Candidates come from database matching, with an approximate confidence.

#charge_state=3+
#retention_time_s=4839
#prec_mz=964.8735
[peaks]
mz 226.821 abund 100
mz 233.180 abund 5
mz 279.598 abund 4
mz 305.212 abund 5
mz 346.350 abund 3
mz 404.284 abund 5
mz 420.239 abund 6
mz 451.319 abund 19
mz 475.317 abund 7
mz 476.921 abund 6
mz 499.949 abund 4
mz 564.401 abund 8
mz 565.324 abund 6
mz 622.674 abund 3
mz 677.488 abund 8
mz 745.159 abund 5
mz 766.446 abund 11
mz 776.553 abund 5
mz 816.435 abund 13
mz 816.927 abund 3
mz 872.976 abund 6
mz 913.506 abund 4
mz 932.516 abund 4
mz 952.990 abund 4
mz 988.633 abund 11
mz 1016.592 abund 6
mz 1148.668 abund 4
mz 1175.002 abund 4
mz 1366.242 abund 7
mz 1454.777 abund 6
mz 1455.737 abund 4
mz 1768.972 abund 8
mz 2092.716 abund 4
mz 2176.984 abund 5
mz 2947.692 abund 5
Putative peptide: [TMTpro]-DYNK[TMTpro]PGNSFIC[Carbamidomethyl]PDVLIK[TMTpro]
Confidence: 0.99
Close rivals: n/a
Modified residues: a TMTpro tag on the N-terminus, a TMTpro tag on K4, carbamidomethylation on C11 and a TMTpro tag on K17
Mass error: -1.7 ppm
Explained intensity: 30%
Backbone bonds with an ion: 9 of 16
Precursor neutral mass: 2891.599 Da
Residues the ladder does not order: Y2-K4, P5-F9, P12-D13
Fragment annotation: 305.21 = tag ion; 420.24 = b1; 451.32 = y1; 564.40 = y2; 565.32 = b4²⁺; 677.49 = y3; 776.55 = y4; 816.44 = b9²⁺; 872.98 = b10²⁺; 952.99 = b11²⁺; 988.63 = y6; 1148.67 = y7
Apparently also in the isolation window: [TMTpro]-VAPTTELFPMSK[TMTpro], 2+, precursor 965.05. Ions: 475.32 = b2; 766.45 = y4; 913.51 = y5; 1016.59 = b7; 1454.78 = y10

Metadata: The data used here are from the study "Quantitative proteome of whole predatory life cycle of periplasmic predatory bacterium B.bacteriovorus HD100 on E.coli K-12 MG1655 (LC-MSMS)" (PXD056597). Derived from Bdellovibrio bacteriovorus HD100. Protein cleavage by trypsin. The measurements were made on Orbitrap Fusion Lumos.